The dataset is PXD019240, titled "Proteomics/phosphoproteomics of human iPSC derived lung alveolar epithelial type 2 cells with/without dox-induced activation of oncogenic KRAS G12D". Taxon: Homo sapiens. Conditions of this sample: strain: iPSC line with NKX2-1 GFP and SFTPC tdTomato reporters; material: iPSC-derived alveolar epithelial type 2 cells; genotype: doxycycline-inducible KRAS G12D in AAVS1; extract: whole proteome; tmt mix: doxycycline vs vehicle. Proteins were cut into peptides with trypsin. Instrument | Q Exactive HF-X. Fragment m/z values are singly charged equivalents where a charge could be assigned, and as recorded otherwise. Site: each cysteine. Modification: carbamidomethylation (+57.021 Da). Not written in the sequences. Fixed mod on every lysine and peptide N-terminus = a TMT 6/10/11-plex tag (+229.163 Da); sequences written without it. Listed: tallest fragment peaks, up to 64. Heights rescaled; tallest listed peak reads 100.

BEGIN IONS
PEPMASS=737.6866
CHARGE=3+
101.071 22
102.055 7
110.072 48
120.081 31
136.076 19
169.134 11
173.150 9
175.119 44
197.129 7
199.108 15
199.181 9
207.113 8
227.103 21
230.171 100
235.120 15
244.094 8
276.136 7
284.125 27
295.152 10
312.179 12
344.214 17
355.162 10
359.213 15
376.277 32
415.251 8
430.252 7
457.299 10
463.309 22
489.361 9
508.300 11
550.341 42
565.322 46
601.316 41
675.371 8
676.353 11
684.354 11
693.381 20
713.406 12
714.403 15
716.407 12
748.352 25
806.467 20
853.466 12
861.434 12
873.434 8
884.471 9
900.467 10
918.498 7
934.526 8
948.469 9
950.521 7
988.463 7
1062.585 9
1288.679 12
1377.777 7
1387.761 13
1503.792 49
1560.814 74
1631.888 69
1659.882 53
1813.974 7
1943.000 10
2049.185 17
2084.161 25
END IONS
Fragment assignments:
y1	376.277
y2	463.309
y3	550.341
y4	713.406
y5	873.434
y6	988.463
b1	359.213
b4	748.352
b5	861.434
b6	948.469
b4-64	684.354
b6-64	884.471
immonium Q	101.071
immonium E	102.055
immonium F	120.081
immonium Y	136.076
whole tag	230.171
Sequence: EM(ox)QNLSFQDCYSSK
Assignment confidence: 0.99
Calculated mass: 2210.0390 Da
Precursor error: -0.4 ppm
Cleavages seen: 10 of 13
From protein: Enoyl-CoA hydratase, mitochondrial (ECHS1, P30084)
Taxon: Homo sapiens
Order not fixed by the main ion series: M2-N4, F7-Q8